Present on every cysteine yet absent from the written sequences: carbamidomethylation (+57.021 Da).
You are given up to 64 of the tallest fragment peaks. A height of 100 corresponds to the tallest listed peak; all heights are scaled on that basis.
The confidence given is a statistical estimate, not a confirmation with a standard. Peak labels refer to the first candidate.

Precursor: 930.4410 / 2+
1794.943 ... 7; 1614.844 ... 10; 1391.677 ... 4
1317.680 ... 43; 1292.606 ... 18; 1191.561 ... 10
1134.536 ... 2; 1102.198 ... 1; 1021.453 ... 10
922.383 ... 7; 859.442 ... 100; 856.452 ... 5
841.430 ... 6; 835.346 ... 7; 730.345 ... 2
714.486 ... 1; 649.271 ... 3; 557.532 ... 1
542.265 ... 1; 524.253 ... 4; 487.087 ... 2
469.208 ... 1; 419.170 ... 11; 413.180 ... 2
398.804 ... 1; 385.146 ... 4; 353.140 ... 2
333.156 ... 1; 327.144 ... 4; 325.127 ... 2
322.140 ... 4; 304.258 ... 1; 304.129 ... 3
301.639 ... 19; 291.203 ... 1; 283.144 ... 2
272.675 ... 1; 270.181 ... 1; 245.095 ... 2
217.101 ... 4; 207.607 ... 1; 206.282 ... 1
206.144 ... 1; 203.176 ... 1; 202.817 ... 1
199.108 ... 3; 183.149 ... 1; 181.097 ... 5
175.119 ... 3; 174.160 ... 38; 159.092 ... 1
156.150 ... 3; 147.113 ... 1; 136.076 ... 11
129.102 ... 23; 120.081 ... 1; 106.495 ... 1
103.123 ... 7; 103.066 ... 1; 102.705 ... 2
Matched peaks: 175.119 -> y1 +R, 649.271 -> y6, 835.346 -> y7 +W, 922.383 -> y8 +S, 1021.453 -> y9 +V, 1134.536 -> y10 +I, 1191.561 -> y11 +G, 1292.606 -> y12 +T, 1391.677 -> y13 +V, 322.140 -> b3 +GTY, 469.208 -> b4 +F, 304.129 -> b3-H2O, 270.181 -> int. GIV, 120.081 -> immonium F, 136.076 -> immonium Y, 159.092 -> immonium W
Hits:
1) GTYFVTGIVSWGEGCAR: very high, 99%
Modifications: only the fixed ones; Chemical formula: C83H122N22O25S; Explained intensity: 21%; Bonds covered: 10 of 16; Protein: coagulation factor Xa (f10.L, Q6PAG2); Protein positions: 420-436; Observed mass: 1858.867 Da

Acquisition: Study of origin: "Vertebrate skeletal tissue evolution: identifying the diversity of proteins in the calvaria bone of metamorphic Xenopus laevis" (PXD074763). This one is from Xenopus laevis. Recorded for this sample: material: calvaria bone (frontoparietal); time: stage NF60 (metamorphic tadpole). The sample was digested using trypsin. Source instrument: Q Exactive HF-X. Processing: isotope clusters collapsed and converted to charge 1; other peaks left as measured.